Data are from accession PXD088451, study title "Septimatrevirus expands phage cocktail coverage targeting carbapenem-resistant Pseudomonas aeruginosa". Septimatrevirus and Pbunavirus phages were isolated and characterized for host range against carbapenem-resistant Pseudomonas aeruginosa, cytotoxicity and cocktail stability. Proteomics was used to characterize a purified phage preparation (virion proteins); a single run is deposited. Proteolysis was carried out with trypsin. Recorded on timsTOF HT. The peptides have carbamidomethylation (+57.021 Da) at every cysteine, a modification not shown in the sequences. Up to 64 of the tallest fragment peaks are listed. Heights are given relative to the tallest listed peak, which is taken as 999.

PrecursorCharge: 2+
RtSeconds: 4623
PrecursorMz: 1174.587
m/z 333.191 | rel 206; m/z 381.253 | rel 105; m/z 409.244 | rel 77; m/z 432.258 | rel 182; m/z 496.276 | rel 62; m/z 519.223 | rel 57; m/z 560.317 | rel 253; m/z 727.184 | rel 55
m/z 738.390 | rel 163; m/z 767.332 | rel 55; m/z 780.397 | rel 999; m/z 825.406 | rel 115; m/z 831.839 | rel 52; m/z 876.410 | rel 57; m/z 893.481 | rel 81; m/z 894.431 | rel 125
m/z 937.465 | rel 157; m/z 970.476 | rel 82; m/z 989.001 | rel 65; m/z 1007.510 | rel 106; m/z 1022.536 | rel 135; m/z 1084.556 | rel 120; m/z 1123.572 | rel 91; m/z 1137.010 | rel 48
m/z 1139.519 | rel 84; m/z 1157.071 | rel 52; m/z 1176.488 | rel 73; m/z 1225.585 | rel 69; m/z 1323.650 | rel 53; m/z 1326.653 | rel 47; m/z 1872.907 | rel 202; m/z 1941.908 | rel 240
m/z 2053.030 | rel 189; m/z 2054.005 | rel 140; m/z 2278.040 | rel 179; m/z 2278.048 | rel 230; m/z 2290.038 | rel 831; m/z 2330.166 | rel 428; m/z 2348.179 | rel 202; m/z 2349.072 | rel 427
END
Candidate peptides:
  [-17.0265]-QAIISNQSSLEATEIGYQVGTR - 0.99
Chemical formula: C100H162N28O37; Explained intensity: 48%; Backbone bonds with an ion: 13 of 21; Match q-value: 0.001; Order not fixed by the main ion series: Q1-I3, N6-Q7, S9-L10, E11-A12, G16-Y17, G20-R22
Peak assignments:
* 333.19 = y3
* 381.25 = a4
* 409.24 = b4
* 432.26 = y4
* 496.28 = b5
* 560.32 = y5
* 738.39 = b7
* 780.40 = y7
* 825.41 = b8
* 893.48 = y8
* 894.43 = b9-H2O
* 970.48 = y18²⁺
* 1007.51 = b10-H2O
* 1022.54 = y9
* 1123.57 = y10
* 1225.59 = b12
* 1323.65 = y12
* 1326.65 = b13
* 2053.03 = y19
* 2348.18 = p